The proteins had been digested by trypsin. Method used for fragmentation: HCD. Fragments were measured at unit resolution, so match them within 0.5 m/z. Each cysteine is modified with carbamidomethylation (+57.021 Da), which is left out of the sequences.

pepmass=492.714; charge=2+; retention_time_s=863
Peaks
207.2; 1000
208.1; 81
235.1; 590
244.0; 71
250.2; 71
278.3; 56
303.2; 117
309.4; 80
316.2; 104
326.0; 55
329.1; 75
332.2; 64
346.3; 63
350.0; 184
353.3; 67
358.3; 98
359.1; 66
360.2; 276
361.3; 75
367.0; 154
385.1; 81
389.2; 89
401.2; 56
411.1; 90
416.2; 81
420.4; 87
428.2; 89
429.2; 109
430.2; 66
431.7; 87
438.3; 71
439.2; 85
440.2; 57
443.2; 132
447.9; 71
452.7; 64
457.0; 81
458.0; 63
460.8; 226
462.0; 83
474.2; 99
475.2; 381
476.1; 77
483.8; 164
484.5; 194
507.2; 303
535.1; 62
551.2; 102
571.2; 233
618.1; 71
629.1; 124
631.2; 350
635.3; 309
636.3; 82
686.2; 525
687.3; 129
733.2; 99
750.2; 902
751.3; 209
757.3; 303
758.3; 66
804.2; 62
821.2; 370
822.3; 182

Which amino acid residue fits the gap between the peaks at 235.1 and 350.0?
The peaks are 114.9 apart, matching aspartate (D) with residue mass 115.0.

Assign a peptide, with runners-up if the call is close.
1. YADQM[Oxidation]GQR	99%

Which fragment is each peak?
207.2 = a2, 750.2 = y6, 235.1 = b2, 821.2 = y7, 635.3 = y5, 507.2 = y4, 360.2 = y3, 751.3 = y6 iso1, 350.0 = b3, 822.3 = y7 iso1, 483.8 = precursor-H2O^2, 303.2 = y2, 733.2 = y6-NH3, 411.1 = y7^2, 636.3 = y5 iso1, 361.3 = y3 iso1, 332.2 = b3-H2O, 804.2 = y7-NH3

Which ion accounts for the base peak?
The peak at m/z 207.2 is a2: the first 2 residues (YA), charge 1+, minus CO.

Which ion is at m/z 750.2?
Assignment for m/z 750.2: y6, i.e. the last 6 residues (DQMGQR), charge 1+.